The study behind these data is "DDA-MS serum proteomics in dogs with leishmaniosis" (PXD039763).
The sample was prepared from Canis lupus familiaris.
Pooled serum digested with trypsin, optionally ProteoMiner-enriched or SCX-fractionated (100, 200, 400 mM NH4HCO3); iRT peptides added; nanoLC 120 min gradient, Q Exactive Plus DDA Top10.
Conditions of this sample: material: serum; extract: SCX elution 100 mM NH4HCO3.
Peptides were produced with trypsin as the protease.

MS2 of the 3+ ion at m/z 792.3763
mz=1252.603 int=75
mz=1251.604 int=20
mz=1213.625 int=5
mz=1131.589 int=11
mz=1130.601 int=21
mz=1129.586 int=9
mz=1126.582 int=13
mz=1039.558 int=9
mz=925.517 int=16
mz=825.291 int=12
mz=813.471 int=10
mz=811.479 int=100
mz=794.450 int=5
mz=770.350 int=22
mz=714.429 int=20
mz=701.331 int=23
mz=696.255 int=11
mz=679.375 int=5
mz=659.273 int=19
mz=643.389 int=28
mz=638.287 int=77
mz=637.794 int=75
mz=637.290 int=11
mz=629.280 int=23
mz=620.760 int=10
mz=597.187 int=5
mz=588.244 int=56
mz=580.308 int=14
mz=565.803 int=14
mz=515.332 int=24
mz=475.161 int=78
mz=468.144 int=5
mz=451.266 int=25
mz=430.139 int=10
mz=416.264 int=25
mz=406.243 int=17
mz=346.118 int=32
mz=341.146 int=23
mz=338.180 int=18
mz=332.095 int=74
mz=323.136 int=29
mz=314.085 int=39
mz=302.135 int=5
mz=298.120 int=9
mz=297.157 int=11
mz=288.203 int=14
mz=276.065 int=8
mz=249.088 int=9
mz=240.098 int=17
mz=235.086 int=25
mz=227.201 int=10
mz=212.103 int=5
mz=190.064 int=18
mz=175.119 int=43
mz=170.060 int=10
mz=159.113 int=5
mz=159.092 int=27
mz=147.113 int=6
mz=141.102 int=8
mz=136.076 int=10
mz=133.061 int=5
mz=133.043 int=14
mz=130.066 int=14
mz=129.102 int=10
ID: (+57.02)-C(+57.02)QEILSVDC(+57.02)SSNNPAQVQLR, moderate
Measured neutral mass: 2374.107 Da
Explained peaks: 133.043 immonium C(cam), 175.119 y1, 190.064 a1, 288.203 y2, 297.157 PAQ internal, 302.135 SVD internal, 346.118 b2, 406.243 y7++, 416.264 y3, 475.161 b3, 515.332 y4, 588.244 b4, 643.389 y5, 701.331 b5, 714.429 y6, 770.350 b6-H2O, 794.450 y7-NH3, 811.479 y7, 925.517 y8, 1039.558 y9, 1126.582 y10, 1213.625 y11